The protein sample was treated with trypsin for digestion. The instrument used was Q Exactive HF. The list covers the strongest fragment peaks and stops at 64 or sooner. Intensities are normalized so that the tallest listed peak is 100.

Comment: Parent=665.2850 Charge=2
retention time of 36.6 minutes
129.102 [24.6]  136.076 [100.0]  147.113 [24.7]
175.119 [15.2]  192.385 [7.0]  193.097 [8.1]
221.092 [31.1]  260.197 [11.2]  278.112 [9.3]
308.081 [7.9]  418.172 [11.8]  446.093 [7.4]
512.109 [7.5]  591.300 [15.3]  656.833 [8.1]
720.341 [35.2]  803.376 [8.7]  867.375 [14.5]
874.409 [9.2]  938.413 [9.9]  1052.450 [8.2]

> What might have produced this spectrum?
YGGNAM[Oxidation]ESDELK 99%

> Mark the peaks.
| m/z | ion |
|---|---|
| 136.076 | imm(Y) |
| 720.341 | y6 |
| 221.092 | b2 |
| 147.113 | y1 |
| 129.102 | y1-H2O |
| 591.300 | y5 |
| 867.375 | y7 |
| 260.197 | y2 |
| 938.413 | y8 |
| 278.112 | b3 |
| 874.409 | y8-CH4SO |
| 803.376 | y7-CH4SO |
| 1052.450 | y9 |
| 193.097 | a2 |